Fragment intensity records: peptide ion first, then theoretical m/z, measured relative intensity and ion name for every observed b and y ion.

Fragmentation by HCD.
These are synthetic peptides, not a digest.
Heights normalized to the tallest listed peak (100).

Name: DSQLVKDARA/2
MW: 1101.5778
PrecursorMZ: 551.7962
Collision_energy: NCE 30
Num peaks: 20
203.066 6 b2
246.156 9 y2
280.661 2 y5(2+)
317.193 100 y3
330.195 1 y6(2+)
331.125 39 b3
386.737 9 y7(2+)
432.220 23 y4
444.209 36 b4
450.767 17 y8(2+)
494.283 41 y9(2+)
507.272 8 b9(2+)
543.277 40 b5
560.315 61 y5
659.383 64 y6
671.372 3 b6
772.468 37 y7
786.399 38 b7
857.436 2 b8
900.526 5 y8

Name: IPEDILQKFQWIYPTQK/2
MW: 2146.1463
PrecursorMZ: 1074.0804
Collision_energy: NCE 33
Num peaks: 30
147.113 2 y1
211.144 4 b2
275.171 12 y2
340.187 3 b3
376.219 10 y3
455.214 34 b4
473.272 100 y4
568.298 30 b5
636.335 48 y5
669.864 1 y10(2+)
681.382 10 b6
699.874 2 b11(2+)
749.419 8 y6
790.435 2 y12(2+)
809.440 11 b7
846.977 3 y13(2+)
904.491 3 y14(2+)
935.499 13 y7
937.535 8 b8
1017.538 21 y16(2+)
1063.557 7 y8
1084.604 6 b9
1210.625 15 y9
1212.662 6 b10
1338.720 11 y10
1398.742 9 b11
1466.779 7 y11
1511.826 6 b12
1579.863 5 y12
1674.889 5 b13

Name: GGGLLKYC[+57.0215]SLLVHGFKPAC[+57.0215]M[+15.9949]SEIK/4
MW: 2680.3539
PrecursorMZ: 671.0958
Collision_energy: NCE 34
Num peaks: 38
115.050 9 b2
147.113 100 y1
172.072 11 b3
260.197 81 y2
285.156 56 b4
398.240 26 b5
468.734 6 b9(2+)
474.229 43 y12(3+)
476.271 14 y4
507.251 10 y13(3+)
526.335 15 b6
623.307 13 y5
642.310 27 y11(2+)
689.398 24 b7
699.882 6 b13(2+)
710.839 64 y12(2+)
719.349 20 y18(3+)
728.392 30 b14(2+)
760.373 29 y13(2+)
783.338 15 y6
801.927 8 b15(2+)
816.915 19 y14(2+)
837.437 9 y21(3+)
849.429 17 b8
854.375 11 y7
856.444 14 y22(3+)
873.458 8 y15(2+)
914.501 6 b17(2+)
916.974 8 y16(2+)
936.461 34 b9
950.019 9 b18(2+)
951.427 61 y8
1049.545 44 b10
1078.521 7 y18(2+)
1079.522 19 y9
1162.629 25 b11
1261.697 22 b12
1283.612 9 y11

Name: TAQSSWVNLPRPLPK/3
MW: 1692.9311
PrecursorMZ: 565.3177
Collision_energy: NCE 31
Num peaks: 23
147.113 5 y1
173.092 56 b2
244.166 34 y2
301.151 10 b3
354.232 5 y6(2+)
388.183 3 b4
410.774 5 y7(2+)
454.302 8 y4
467.795 23 y8(2+)
517.329 50 y9(2+)
610.369 34 y10(2+)
653.885 43 y11(2+)
669.352 1 b12(2+)
697.401 100 y12(2+)
707.456 79 y6
761.430 43 y13(2+)
796.949 8 y14(2+)
820.540 16 y7
934.583 59 y8
1033.652 24 y9
1219.731 5 y10
1306.763 4 y11
1393.795 1 y12

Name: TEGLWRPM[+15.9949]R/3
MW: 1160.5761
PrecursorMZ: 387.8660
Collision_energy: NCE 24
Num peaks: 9
175.119 2 y1
231.098 13 b2
288.119 2 b3
288.158 2 y4(2+)
381.197 9 y5(2+)
419.207 2 y3
437.739 4 y6(2+)
466.250 100 y7(2+)
530.771 32 y8(2+)

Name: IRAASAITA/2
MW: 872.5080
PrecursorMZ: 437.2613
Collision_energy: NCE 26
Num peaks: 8
191.103 57 y2
285.672 2 b6(2+)
342.214 1 b7(2+)
392.737 23 b8(2+)
499.299 2 b5
570.336 48 b6
683.420 100 b7
784.468 6 b8

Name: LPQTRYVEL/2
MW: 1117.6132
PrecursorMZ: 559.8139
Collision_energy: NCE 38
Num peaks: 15
132.102 28 y1
211.144 8 b2
261.145 4 y2
298.679 2 b5(2+)
339.203 2 b3
494.267 7 b8(2+)
503.272 29 y8(2+)
596.352 8 b5
679.377 10 y5
759.415 7 b6
780.425 69 y6
858.483 5 b7
908.484 100 y7
987.526 7 b8
1005.536 55 y8

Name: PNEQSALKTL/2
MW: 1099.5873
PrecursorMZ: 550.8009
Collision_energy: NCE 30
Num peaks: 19
132.102 14 y1
212.103 79 b2
233.150 100 y2
341.146 52 b3
361.245 52 y3
469.204 41 b4
474.329 15 y4
485.254 64 b9(2+)
502.275 5 y9(2+)
545.366 11 y5
556.236 13 b5
627.273 38 b6
632.398 30 y6
740.357 52 b7
760.456 15 y7
868.452 39 b8
889.499 37 y8
969.500 6 b9
1003.542 40 y9

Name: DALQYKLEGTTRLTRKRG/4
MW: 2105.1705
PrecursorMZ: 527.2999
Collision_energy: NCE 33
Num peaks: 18
187.071 26 b2
296.195 3 y7(3+)
300.155 10 b3
309.196 4 y5(2+)
360.235 3 y3
382.567 16 y10(3+)
425.581 3 y11(3+)
428.214 4 b4
463.276 14 y12(3+)
505.974 39 y13(3+)
560.329 100 y14(3+)
573.347 10 y10(2+)
603.015 47 y15(3+)
637.868 13 y11(2+)
640.709 44 y16(3+)
694.410 24 y12(2+)
758.458 11 y13(2+)
839.989 10 y14(2+)